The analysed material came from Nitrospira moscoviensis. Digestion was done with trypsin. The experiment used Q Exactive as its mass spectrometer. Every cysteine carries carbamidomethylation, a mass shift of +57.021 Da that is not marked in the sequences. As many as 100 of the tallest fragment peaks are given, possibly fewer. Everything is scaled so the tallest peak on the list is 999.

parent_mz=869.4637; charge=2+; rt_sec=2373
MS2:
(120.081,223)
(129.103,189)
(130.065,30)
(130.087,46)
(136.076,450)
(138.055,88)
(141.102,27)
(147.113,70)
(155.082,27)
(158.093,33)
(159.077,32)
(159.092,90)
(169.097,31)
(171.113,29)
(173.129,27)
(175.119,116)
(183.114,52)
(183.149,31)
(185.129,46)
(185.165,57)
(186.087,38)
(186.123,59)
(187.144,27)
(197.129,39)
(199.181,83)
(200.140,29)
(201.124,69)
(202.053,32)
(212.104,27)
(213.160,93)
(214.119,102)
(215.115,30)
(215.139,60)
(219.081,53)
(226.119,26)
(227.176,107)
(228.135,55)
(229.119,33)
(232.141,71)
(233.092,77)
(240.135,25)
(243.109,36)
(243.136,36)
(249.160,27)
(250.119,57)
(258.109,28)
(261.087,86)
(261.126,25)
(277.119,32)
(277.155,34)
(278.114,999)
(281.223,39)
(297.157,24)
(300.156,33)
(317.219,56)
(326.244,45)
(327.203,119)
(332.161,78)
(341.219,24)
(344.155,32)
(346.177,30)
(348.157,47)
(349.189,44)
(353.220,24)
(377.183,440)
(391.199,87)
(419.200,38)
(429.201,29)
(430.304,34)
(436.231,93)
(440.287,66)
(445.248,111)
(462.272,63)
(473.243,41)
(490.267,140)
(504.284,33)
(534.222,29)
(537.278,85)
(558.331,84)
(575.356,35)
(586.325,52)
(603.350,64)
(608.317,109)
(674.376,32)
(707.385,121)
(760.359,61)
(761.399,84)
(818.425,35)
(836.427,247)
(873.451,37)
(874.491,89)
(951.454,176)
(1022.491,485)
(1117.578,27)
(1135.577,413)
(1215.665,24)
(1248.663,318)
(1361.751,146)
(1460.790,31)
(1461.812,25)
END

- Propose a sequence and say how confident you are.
  YNVLLIADEVATGFGR
Posterior probability: 99%
Could also be: n/a

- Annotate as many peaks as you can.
  120.08	Imm-F
136.08	Imm-Y
158.09	y1-NH3
159.08	int(TG)
171.11	int(VA)
175.12	y1
185.13	int(IA)
185.17	int(VL-CO)
186.12	int(NV-CO)
199.18	int(LL-CO)
201.12	int(EV-CO)
213.16	int(VL)
214.12	int(NV)
215.12	y2-NH3
227.18	int(LL)
229.12	int(EV)
232.14	y2
250.12	a2
261.09	b2-NH3
278.11	b2
300.16	int(IAD)
326.24	int(VLL)
327.20	int(NVL)
349.19	a3
377.18	b3
419.20	y4-NH3
429.20	int(IADE)
436.23	y4
440.29	int(NVLL)
462.27	a4
473.24	b4-NH3
490.27	b4
537.28	y5
575.36	a5
586.33	b5-NH3
603.35	b5
608.32	y6
707.39	y7
836.43	y8
951.45	y9
1022.49	y10
1135.58	y11
1248.66	y12
1361.75	y13